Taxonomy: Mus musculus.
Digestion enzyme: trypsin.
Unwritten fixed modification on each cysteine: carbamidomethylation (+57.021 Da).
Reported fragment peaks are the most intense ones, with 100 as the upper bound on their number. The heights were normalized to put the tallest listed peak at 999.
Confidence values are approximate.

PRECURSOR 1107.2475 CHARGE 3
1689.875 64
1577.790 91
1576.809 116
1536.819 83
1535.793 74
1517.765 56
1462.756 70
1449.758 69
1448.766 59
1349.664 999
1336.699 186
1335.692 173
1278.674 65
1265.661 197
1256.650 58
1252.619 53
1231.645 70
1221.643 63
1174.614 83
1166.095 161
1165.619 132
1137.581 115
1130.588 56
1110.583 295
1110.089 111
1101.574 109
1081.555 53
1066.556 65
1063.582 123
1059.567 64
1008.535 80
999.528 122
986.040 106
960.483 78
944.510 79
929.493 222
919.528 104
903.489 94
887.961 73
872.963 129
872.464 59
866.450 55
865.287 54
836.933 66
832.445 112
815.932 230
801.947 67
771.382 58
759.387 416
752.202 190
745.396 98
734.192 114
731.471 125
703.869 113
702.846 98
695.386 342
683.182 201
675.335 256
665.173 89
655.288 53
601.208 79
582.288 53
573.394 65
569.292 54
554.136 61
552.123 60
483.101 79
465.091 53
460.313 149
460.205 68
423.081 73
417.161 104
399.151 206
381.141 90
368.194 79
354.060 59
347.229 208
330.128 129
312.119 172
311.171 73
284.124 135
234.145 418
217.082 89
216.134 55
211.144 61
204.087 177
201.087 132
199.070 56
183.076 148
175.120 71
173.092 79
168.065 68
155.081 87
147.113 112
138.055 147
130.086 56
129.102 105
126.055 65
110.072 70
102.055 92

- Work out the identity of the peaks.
  y1 (175.12) | y6 (832.45) | y7 (903.49) | y8 (1066.56) | y9 (1137.58) | y9(2+) (569.29) | y10 (1252.62) | y11 (1349.66) | y11(2+) (675.34) | y12 (1462.76) | y13 (1576.81) | y14 (1689.88) | b2 (211.14) | b6 (582.29) | b7 (695.39) | b10 (960.48) | b11 (1059.57) | b12 (1130.59) | b13 (1231.65) | b16 (1517.77) | b16(2+) (759.39) | b17(2+) (815.93) | b18(2+) (872.46) | b19(2+) (929.49) | b20(2+) (986.04) | y14-NH3(2+) (836.93) | prec-NH3(3+) (1101.57) | int PAD (284.12) | int PDAYAH (655.29) | imm(H) (110.07)

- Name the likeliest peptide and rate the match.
  - IPADQGIAGHVATTGQILNIPDAYAHPLFYR, confident

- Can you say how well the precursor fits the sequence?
  Calculation gives m/z 1107.2456, hence an error of +1.7 ppm.